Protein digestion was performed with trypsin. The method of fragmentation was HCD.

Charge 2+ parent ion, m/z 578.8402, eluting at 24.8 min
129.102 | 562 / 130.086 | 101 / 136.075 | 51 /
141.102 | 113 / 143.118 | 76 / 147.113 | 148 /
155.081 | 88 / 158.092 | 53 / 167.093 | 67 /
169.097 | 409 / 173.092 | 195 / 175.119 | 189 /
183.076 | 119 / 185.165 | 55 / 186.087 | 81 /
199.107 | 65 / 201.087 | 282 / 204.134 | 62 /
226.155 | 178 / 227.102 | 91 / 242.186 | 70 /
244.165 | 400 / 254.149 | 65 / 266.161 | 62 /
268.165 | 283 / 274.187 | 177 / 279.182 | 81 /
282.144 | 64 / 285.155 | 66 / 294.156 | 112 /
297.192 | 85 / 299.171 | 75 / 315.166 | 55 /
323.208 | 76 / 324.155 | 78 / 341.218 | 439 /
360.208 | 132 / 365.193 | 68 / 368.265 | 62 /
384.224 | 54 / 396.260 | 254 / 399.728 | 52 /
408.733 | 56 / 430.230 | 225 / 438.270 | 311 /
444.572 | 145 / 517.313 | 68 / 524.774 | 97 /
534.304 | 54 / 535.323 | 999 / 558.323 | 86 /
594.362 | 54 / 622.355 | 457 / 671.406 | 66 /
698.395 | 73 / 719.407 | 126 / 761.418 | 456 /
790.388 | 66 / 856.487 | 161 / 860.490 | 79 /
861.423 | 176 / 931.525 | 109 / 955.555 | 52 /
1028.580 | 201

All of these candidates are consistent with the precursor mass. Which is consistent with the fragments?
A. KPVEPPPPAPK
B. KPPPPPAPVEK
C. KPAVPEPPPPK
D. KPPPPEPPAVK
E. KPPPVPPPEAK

Candidate C.

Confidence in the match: 99%
Assignments: 129.10 is y1-H2O, 130.09 is y1-NH3, 141.10 is int(PA-CO), 147.11 is y1, 169.10 is int(PA), 199.11 is int(PE-CO), 226.16 is b2, 227.10 is int(PE), 244.17 is y2, 268.17 is y5²⁺, 279.18 is b3-H2O, 297.19 is b3, 323.21 is y3-H2O, 324.16 is int(PEP), 341.22 is y3, 360.21 is b7²⁺, 368.27 is a4, 396.26 is b4, 399.73 is b8-H2O²⁺, 408.73 is b8²⁺, 438.27 is y4, 535.32 is y5, 594.36 is a6, 622.36 is b6, 719.41 is b7, 761.42 is y7, 860.49 is y8, 931.53 is y9, 1028.58 is y10